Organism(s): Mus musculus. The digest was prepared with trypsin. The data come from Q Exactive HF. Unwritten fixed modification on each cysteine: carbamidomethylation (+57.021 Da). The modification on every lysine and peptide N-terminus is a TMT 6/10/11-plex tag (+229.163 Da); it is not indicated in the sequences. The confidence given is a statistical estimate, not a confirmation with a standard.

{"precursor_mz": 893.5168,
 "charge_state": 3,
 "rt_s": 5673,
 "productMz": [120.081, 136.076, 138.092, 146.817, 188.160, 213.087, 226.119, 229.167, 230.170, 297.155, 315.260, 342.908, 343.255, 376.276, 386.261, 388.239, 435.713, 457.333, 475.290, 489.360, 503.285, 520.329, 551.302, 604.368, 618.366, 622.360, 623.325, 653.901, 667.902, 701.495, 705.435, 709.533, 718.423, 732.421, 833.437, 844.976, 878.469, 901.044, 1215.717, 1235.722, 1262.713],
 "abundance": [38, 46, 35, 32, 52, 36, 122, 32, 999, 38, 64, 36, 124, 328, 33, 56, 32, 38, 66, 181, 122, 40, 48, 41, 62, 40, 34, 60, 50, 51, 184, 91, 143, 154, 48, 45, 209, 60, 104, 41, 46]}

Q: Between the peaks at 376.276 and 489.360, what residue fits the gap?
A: With a residue mass of 113.084, leucine or isoleucine (L/I) matches the gap of 113.084.

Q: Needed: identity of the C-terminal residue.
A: Lysine, symbol K.

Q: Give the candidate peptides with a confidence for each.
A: LCFLDKVEPQATISEIK
Posterior probability: 0.99
Other candidates: none

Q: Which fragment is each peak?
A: {"120.081": "immonium F", "226.119": "PQ internal", "230.170": "whole tag", "297.155": "PQA internal", "315.260": "a1", "343.255": "b1", "376.276": "y1", "457.333": "KV internal", "475.290": "a2", "489.360": "y2", "503.285": "b2", "618.366": "b6^2+", "622.360": "a3", "667.902": "b7^2+", "705.435": "y4", "732.421": "b8^2+", "844.976": "b10^2+", "878.469": "b5", "901.044": "y12^2+", "1215.717": "y9", "1235.722": "b6"}

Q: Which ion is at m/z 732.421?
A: For m/z 732.421, the assignment is b8^2+: the first 8 residues (LCFLDKVE), charge 2+.

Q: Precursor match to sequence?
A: Taking 893.5184 as the calculated m/z, the error equals -1.8 ppm.

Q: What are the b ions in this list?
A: b1, b2, b5, b6, b7, b8 and b10.